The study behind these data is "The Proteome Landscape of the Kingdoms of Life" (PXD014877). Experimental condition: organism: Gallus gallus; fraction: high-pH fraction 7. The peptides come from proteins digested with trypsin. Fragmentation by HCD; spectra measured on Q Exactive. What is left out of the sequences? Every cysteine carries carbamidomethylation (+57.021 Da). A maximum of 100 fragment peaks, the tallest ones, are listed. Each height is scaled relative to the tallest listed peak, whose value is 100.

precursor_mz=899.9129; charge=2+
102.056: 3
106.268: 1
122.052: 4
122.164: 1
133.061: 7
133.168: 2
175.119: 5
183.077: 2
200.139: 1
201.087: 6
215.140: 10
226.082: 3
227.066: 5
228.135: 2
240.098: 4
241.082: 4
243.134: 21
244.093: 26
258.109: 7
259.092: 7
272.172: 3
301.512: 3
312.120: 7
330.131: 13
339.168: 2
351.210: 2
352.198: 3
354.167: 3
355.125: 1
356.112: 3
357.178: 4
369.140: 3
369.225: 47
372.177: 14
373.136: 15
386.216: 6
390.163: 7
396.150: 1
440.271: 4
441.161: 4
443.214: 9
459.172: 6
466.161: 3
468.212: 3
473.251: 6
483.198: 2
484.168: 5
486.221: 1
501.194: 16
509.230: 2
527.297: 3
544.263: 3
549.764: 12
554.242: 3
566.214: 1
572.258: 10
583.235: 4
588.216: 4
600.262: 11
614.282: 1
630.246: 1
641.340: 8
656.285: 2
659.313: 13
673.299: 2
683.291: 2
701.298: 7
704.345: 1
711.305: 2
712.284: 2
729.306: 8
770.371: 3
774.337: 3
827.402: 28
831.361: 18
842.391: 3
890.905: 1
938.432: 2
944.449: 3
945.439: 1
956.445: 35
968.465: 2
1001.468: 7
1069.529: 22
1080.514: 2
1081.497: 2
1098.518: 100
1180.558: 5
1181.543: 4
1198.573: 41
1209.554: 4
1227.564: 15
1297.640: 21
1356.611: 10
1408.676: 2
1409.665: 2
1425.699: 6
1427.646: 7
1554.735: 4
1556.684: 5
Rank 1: LEEAEEPGLGDGESPNR
ID confidence: 90%
Precursor error: +5.3 ppm | Share of listed intensity explained: 43% | Bonds covered: 13 of 16 | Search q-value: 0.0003 | From protein: rRNA methyltransferase 1, mitochondrial (MRM1, A0A8V1AB93) | Protein's organism: Gallus gallus | Precursor neutral mass: 1797.811 Da | Residues the ladder does not order: L1-E2, G12-E13, P15-N16
Explained peaks:
102.056,imm(E)
175.119,y1
215.140,a2
228.135,internal-GLG
243.134,b2
312.120,internal-EEA-H2O
330.131,internal-EEA
354.167,b3-H2O
372.177,b3
386.216,y3
443.214,b4
459.172,internal-EEAE
473.251,y4
544.263,a5
549.764,y11++
554.242,b5-H2O
572.258,b5
614.282,y12++
659.313,y6
683.291,b6-H2O
701.298,b6
774.337,y7
831.361,y8
890.905,parent-H2O++
944.449,y9
968.465,b9
1001.468,y10
1080.514,y11-H2O
1081.497,y11-NH3
1098.518,y11
1209.554,y12-H2O
1227.564,y12
1356.611,y13
1427.646,y14
1556.684,y15
Looks chimeric with: DQEQVEIEGENSAPPR/2 at m/z 899.41, with b2 244.093, y2 272.172, y3 369.225, b3 373.136, b4 501.194, y5 527.297, b5 600.262, y6 641.340, b6 729.306, y8 827.402, b7 842.391, y9 956.445, y10 1069.529, y11 1198.573, y12 1297.640, y13 1425.699, y14 1554.735